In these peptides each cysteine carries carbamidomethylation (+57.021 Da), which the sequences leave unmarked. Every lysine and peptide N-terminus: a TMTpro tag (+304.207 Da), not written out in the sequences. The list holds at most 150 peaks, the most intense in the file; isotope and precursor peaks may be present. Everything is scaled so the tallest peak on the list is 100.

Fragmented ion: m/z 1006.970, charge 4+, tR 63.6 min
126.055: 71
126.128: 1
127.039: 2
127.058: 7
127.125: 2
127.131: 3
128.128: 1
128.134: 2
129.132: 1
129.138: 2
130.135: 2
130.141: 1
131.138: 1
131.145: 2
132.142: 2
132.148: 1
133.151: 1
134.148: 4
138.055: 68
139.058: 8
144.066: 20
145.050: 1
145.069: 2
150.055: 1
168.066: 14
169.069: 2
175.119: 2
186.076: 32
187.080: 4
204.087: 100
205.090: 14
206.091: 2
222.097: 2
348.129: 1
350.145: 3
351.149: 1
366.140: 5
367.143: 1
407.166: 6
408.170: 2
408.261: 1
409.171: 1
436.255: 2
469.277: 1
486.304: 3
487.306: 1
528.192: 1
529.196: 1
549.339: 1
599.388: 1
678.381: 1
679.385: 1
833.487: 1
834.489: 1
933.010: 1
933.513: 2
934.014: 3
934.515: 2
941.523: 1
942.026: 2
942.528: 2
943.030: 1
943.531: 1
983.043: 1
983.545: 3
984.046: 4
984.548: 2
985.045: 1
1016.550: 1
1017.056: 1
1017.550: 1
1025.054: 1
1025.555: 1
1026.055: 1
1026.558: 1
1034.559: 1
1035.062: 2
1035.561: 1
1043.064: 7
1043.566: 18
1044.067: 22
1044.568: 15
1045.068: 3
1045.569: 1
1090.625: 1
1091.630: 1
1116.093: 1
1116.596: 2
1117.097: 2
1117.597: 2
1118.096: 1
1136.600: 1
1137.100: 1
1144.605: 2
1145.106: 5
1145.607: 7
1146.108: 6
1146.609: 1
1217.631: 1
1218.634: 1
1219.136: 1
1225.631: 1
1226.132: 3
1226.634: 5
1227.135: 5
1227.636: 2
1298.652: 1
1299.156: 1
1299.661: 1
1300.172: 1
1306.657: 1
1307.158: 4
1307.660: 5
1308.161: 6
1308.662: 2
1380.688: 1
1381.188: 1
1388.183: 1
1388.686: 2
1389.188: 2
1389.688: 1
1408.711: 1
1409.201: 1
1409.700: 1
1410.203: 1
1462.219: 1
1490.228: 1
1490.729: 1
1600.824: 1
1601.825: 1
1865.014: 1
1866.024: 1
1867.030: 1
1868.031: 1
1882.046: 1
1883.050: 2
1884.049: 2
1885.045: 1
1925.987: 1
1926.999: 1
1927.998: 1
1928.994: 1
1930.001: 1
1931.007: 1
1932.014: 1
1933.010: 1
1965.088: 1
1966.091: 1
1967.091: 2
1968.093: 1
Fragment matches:
- 126.128: reporter
- 127.125: reporter
- 127.131: reporter
- 128.128: reporter
- 128.134: reporter
- 129.132: reporter
- 129.138: reporter
- 130.135: reporter
- 130.141: reporter
- 131.138: reporter
- 131.145: reporter
- 132.142: reporter
- 132.148: reporter
- 133.151: reporter
- 134.148: reporter
- 138.055: HexNAc fragment oxonium
- 139.058: HexNAc fragment oxonium 13C
- 144.066: HexNAc fragment oxonium
- 145.069: HexNAc fragment oxonium 13C
- 168.066: HexNAc-2H2O oxonium
- 169.069: HexNAc-2H2O oxonium 13C
- 175.119: y1+
- 186.076: HexNAc-H2O oxonium
- 187.080: HexNAc-H2O oxonium 13C
- 204.087: HexNAc oxonium
- 205.090: HexNAc oxonium 13C
- 206.091: HexNAc oxonium 13C2
- 366.140: HexHexNAc oxonium
- 367.143: HexHexNAc oxonium 13C
- 436.255: b1+
- 486.304: y4+
- 487.306: y4+ 13C
- 528.192: Hex2HexNAc oxonium
- 529.196: Hex2HexNAc oxonium 13C
- 549.339: b2+
- 833.487: y7+
- 834.489: y7+ 13C
- 941.523: Y0++
- 942.026: Y0++ 13C
- 942.528: Y0++ 13C2
- 943.030: Y0++ 13C3
- 1043.064: Y1++
- 1116.093: Y1+Fuc++
- 1116.596: Y1+Fuc++ 13C
- 1117.097: Y1+Fuc++ 13C2
- 1117.597: Y1+Fuc++ 13C3
- 1144.605: Y2++
What it could be:
#1 MIENGSLSFLPTLR plus an N-glycan near 2143 Da; its composition is open - fairly high
Neutral mass: 4023.851 Da

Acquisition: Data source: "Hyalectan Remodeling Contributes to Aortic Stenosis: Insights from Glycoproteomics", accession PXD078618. Taxon: Homo sapiens. Experimental condition: material: aortic valve leaflet; extract: guanidine HCl extract, glycopeptide enriched (HILIC-Z); multiplexed groups: control valve, noncalcified and calcified regions of diseased valve, pooled reference. Proteolysis: trypsin. Fragmentation was carried out by HCD, with Orbitrap Ascend as the instrument.